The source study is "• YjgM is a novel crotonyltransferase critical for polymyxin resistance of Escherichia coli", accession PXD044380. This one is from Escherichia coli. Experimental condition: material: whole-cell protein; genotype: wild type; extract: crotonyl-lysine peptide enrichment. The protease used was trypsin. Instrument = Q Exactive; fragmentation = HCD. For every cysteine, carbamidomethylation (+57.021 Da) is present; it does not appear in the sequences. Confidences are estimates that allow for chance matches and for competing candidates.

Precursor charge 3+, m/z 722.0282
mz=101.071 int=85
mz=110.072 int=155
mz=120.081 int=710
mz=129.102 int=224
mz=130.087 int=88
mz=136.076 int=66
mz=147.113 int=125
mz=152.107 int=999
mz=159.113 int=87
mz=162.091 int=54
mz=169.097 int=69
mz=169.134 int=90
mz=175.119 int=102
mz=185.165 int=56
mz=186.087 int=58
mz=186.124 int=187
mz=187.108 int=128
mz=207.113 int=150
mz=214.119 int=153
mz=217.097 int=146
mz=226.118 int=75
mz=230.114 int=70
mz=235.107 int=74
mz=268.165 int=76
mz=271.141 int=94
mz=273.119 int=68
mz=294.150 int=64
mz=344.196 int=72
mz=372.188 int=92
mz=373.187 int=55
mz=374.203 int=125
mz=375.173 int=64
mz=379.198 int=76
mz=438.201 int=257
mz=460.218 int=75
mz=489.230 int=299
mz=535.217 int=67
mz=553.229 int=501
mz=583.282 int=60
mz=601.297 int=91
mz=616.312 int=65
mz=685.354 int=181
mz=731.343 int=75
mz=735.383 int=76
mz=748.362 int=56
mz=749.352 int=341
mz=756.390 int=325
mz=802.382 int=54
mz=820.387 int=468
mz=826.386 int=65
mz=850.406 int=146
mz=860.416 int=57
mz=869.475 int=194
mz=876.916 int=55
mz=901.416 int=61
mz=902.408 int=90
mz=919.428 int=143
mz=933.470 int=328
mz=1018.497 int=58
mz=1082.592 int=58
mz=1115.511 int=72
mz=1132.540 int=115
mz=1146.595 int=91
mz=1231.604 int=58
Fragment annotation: y1 +K = 147.113; y2 +M(+15.99) = 294.150; y4 +GS = 438.201; y5 +D = 553.229; y6 +K(+68.03) = 749.352; y7 +A = 820.387; y8 +L = 933.470; b2 +VS = 187.108; b4 +GQ = 372.188; b6 +TQ = 601.297; b7 +F = 748.362; b9 +NG = 919.428; b10 +V = 1018.497; b11 +N = 1132.540; b12 +V = 1231.604; y1-H2O = 129.102; y1-NH3 = 130.087; y4-CH4SO = 374.203; y5-CH4SO = 489.230; y5-H2O = 535.217; y6-CH4SO = 685.354; y7-CH4SO = 756.390; y7-H2O = 802.382; y8-CH4SO = 869.475; y10-CH4SO = 1082.592; b2-H2O = 169.097; b3-H2O = 226.118; b6-H2O = 583.282; b7-NH3 = 731.343; b9-H2O = 901.416; b9-NH3 = 902.408; b11-NH3 = 1115.511; a2 = 159.113; int(GQ) = 186.087; int(VN-CO) = 186.124; int(VN) = 214.119; int(QT) = 230.114; int(AK(+68.03)) = 268.165; int(NGV) = 271.141; int(SGQ) = 273.119; imm. Q = 101.071; imm. F = 120.081
Peptide matches:
1. VSGQTQFNGVNVLAK(+68.03)DGSM(+15.99)K - 99%
PTMs: crotonylation on K15 and oxidation on M19; Calculated mass: 2163.0630 Da; Share of listed intensity explained: 70%; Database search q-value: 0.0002; From protein: Flagellin (AU473_20745, A0AAN1AK28); Measured neutral mass: 2163.063 Da